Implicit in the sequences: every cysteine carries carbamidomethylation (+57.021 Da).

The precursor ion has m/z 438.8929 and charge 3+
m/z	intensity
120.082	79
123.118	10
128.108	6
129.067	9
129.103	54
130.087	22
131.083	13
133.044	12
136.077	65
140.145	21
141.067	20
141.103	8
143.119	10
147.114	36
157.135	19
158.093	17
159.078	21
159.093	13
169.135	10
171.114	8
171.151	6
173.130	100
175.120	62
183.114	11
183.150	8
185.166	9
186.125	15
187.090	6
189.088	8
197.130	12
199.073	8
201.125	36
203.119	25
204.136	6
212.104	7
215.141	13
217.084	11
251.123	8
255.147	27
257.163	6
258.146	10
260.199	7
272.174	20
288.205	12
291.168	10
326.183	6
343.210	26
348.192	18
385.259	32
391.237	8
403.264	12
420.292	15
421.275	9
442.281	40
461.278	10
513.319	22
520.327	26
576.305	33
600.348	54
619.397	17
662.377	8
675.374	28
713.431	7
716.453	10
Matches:
1. GGASEEALSAVAPR	99%
Calculated mass: 1313.6575 Da
Explained intensity: 23%
Backbone bonds with an ion: 7 of 13
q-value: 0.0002
Organism: Homo sapiens
Observed mass: 1313.657 Da
Assignments: 175.120 y1, 272.174 y2, 343.210 y3, 442.281 y4, 513.319 y5, 257.163 y5^2, 600.348 y6, 713.431 y7, 255.147 y2-NH3, 326.183 y3-NH3, 158.093 a3, 258.146 int SAV

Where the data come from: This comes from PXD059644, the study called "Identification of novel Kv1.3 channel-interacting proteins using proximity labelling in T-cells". organism=Homo sapiens. Experimental condition: strain: Jurkat clone E6-1; material: cells; medium: RPMI-1640 with 10% FBS. The peptides come from proteins digested with trypsin. Acquisition instrument: Q Exactive. Multiply charged fragments may be listed at their singly charged m/z, since the data were charge-deconvoluted.